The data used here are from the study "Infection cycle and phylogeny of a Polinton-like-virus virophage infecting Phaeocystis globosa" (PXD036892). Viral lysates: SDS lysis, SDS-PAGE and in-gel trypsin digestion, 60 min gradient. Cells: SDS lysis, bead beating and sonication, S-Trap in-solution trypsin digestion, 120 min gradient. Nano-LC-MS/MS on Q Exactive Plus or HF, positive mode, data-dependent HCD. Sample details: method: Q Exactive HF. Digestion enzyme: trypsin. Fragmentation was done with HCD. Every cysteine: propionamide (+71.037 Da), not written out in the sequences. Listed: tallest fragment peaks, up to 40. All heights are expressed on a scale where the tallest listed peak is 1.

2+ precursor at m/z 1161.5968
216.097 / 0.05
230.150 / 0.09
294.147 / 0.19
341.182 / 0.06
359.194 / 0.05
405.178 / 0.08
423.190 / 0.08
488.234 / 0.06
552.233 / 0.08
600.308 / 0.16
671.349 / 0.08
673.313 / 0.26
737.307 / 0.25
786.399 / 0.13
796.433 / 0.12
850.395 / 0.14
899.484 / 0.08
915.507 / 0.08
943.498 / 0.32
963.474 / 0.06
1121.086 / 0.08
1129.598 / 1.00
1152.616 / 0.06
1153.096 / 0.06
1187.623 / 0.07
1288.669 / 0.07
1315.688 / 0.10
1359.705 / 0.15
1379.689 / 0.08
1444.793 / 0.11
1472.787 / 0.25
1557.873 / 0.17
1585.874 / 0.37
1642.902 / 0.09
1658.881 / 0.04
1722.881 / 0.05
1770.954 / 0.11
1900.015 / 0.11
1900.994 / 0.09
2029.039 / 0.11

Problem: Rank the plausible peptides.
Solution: TNVERPVFPFTAIIGQEEM[Oxidation]K
Chance of being right: 0.99
Other contenders: n/a

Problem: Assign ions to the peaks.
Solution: 216.097 [b2]; 230.150 [y2-CH4SO]; 294.147 [y2]; 359.194 [y3-CH4SO]; 405.178 [y3-H2O]; 423.190 [y3]; 488.234 [y4-CH4SO]; 552.233 [y4]; 600.308 [b5]; 671.349 [b12-H2O(2+)]; 673.313 [y6-CH4SO]; 737.307 [y6]; 786.399 [y7-CH4SO]; 796.433 [b7]; 850.395 [y7]; 899.484 [y8-CH4SO]; 915.507 [a8]; 943.498 [b8]; 963.474 [y8]; 1129.598 [precursor-CH4SO(2+)]; 1187.623 [b10]; 1288.669 [b11]; 1315.688 [y12-CH4SO]; 1359.705 [b12]; 1379.689 [y12]; 1444.793 [a13]; 1472.787 [b13]; 1557.873 [a14]; 1585.874 [b14]; 1642.902 [b15]; 1658.881 [y15-CH4SO]; 1722.881 [y15]; 1770.954 [b16]; 1900.015 [b17]; 2029.039 [b18]

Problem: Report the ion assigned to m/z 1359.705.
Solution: m/z: 1359.705 | Ion: b12 | Description: the first 12 residues (TNVERPVFPFTA), charge 1+

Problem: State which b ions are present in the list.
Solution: b2, b5, b7, b8, b10, b11, b12, b13, b14, b15, b16, b17 and b18.

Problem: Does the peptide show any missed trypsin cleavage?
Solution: No, none.